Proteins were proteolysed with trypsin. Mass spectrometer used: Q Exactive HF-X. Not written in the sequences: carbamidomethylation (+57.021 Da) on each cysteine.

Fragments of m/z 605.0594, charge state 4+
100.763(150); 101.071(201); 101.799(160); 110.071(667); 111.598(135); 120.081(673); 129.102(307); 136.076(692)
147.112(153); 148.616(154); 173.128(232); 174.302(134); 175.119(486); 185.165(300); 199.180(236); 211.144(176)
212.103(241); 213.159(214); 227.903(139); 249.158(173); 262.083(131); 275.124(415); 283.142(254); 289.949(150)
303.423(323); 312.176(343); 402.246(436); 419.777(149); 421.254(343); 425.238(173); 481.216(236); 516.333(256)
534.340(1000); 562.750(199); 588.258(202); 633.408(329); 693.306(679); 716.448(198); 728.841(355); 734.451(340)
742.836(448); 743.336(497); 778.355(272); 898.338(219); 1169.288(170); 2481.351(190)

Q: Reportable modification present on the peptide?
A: No reportable modification.

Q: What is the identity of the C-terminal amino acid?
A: R (arginine).

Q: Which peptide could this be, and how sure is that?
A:
1. HHSDFLSHYFGGVAQTVLVFR: 99%

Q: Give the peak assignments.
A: y1 = 175.119 | y3 = 421.254 | y4 = 534.340 | y5 = 633.408 | y6 = 734.451 | b2 = 275.124 | b8++ = 481.216 | b9++ = 562.750 | b12++ = 693.306 | b13++ = 742.836 | b14++ = 778.355 | y6-H2O = 716.448 | internal VL-CO = 185.165 | internal VL = 213.159 | imm Q = 101.071 | imm H = 110.071 | imm F = 120.081 | imm Y = 136.076 | b13++ iso1 = 743.336

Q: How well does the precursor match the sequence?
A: Referenced to the computed m/z of 605.0592, the error is +0.3 ppm.

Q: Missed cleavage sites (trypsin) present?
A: None were missed.

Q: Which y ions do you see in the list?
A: y1, y3, y4, y5 and y6.